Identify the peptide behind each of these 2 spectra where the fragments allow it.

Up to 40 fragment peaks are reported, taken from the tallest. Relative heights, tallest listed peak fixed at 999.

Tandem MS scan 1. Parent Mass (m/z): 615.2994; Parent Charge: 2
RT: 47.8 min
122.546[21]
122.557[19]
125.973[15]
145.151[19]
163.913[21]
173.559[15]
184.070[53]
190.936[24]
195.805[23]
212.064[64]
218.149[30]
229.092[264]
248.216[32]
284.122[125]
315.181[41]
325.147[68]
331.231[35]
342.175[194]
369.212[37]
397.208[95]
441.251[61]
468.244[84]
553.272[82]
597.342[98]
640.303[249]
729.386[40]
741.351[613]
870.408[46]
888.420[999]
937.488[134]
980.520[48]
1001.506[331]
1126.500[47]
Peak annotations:
- 553.272: y5
- 640.303: y6 +S
- 741.351: y7 +T
- 888.420: y8 +F
- 1001.506: y9 +L
- 229.092: b2 +NN
- 342.175: b3 +L
- 870.408: y8-H2O
- 212.064: b2-NH3
- 325.147: b3-NH3
Ranked matches:
  NNLFTSSAGYR	95%
Modifications: none | Error: +0.5 ppm | Bond coverage: 5 of 10 | Protein match: Collagen alpha-3(VI) chain (COL6A3, P12111) | Taxon: Homo sapiens

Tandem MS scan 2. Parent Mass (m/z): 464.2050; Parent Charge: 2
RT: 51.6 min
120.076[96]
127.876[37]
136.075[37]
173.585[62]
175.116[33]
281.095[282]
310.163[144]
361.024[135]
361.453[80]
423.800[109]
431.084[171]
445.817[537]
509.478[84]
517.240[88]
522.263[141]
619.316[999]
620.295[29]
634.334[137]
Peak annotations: -
Ranked matches: none found

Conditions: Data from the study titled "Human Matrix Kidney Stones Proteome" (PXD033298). Biological source: Homo sapiens. Conditions of this sample: material: kidney matrix stone; clinical group: nephrolithiasis; extract: guanidine HCl/EDTA protein extract, tryptic digest. Digest: trypsin. MS instrument: Orbitrap Fusion.